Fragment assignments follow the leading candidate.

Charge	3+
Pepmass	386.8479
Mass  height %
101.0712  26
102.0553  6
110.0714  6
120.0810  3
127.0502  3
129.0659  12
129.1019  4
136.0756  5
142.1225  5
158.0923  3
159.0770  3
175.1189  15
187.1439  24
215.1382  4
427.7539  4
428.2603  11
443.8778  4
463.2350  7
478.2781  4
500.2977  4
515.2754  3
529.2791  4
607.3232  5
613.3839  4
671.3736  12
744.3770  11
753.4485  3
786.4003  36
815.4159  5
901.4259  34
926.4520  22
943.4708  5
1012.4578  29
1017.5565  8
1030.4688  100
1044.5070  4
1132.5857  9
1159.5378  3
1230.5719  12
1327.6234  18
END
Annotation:
175.1189 → y1 +R
515.2754 → y4 +GPW
671.3736 → y5 +R
786.4003 → y6 +D
901.4259 → y7 +D
1030.4688 → y8 +E
129.0659 → b2 +GA
158.0923 → y1-NH3
1012.4578 → y8-H2O
101.0712 → a2
102.0553 → imm E
Peptide call: GAEDDRGPWR
Assignment confidence: 99%
Mass error: +0.4 ppm
Bonds covered: 6 of 9
Taxon: Homo sapiens
Observed mass: 1157.522 Da

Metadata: The sample was obtained from Homo sapiens. The sample: strain: HCT116; material: cells; treatment: DSP crosslinking; extract: immunoprecipitation, on-bead tryptic digest. The peptides result from digestion with trypsin. The experiment used Q Exactive Plus as its mass spectrometer. Fragment m/z values are singly charged equivalents where a charge could be assigned, and as recorded otherwise.